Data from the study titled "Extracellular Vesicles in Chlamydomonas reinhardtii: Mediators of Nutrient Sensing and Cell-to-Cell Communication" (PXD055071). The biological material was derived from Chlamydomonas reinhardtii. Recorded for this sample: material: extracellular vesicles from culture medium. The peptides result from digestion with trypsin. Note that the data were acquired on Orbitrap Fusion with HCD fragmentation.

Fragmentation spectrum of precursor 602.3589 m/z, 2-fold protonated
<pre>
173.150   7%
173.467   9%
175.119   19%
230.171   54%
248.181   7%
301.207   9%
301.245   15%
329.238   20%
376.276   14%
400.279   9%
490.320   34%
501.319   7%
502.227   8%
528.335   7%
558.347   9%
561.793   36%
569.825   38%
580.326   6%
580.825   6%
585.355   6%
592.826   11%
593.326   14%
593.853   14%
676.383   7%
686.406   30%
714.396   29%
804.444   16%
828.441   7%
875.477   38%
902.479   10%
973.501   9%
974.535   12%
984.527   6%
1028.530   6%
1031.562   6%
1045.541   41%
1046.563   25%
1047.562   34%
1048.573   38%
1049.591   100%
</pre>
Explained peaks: 376.276 y1 +K(+229.16), 490.320 y2 +N, 676.383 y4 +AD, 804.444 y6 +GA, 875.477 y7 +A, 329.238 b1 +(+229.16)-V, 400.279 b2 +A, 528.335 b4 +GA, 714.396 b6 +AD, 828.441 b7 +N, 301.245 a1, 686.406 a6, 230.171 intact tag
Likeliest peptide: (+229.16)-VAGAADNK(+229.16) - 98%
Modifications: a TMT 6/10/11-plex tag on the N-terminus and a TMT 6/10/11-plex tag on K8
Molecular formula: C46[13C]8H92N12[15N]2O16
Calculated mass: 1202.7025 Da
Share of listed intensity explained: 36%
Cleavages seen: 5 of 7
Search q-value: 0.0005
Protein match: CBS domain-containing protein (CHLRE_12g528000v5, A8J5B8)
Organism: Chlamydomonas reinhardtii